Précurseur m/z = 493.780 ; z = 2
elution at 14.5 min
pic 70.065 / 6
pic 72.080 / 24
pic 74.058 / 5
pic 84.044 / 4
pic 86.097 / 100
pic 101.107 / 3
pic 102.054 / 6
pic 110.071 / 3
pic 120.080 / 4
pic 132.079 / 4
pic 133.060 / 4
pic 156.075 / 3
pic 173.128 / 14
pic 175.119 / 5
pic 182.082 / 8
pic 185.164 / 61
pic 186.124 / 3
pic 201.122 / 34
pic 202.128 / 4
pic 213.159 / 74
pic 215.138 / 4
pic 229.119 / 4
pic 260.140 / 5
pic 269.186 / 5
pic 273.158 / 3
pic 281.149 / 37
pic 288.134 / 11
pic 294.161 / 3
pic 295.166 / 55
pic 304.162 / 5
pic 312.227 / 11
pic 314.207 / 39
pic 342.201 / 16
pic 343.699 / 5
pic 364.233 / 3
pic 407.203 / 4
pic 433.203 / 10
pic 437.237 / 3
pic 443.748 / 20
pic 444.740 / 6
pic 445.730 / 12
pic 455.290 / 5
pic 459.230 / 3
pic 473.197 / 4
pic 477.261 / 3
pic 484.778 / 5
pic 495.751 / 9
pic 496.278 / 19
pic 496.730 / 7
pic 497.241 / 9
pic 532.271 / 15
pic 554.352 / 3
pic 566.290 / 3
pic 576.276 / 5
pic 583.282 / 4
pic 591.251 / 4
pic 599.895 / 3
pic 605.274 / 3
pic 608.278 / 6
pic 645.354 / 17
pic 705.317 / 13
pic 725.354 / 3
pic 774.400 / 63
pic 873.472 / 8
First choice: IVELVEER
Certainty: very high, 99%
Close rivals: n/a
PTMs: none | Elemental formula: C43H75N11O15 | Intensity explained: 60% | Cleavages seen: 7 of 7 | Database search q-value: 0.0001 | Protein match: Protein translocase subunit SecA (secA, G4SYC8) | Residues: 735-742 | Species: Methylotuvimicrobium alcaliphilum
Peaks accounted for: 175.119 (y1+ +R); 304.162 (y2+ +E); 433.203 (y3+ +E); 532.271 (y4+ +V); 645.354 (y5+ +L); 774.400 (y6+ +E); 873.472 (y7+ +V); 437.237 (y7++); 213.159 (b2+ +IV); 342.201 (b3+ +E); 455.290 (b4+ +L); 554.352 (b5+ +V); 185.164 (a2+); 314.207 (a3+); 484.778 (prec-H2O++); 201.122 (VE-CO internal); 229.119 (VE internal); 72.080 (Imm-V); 84.044 (Imm-E-H2O); 86.097 (Imm-L/I); 102.054 (Imm-E); 202.128 (VE-CO internal isotope)

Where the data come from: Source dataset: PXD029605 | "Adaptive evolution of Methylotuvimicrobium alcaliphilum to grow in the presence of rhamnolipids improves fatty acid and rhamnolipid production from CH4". The analysed material came from Methylotuvimicrobium alcaliphilum 20Z. The sample: material: cells; medium: Pi medium with methane. Proteolysis was carried out with trypsin. Analysis was carried out on 6550 iFunnel Q-TOF LC/MS.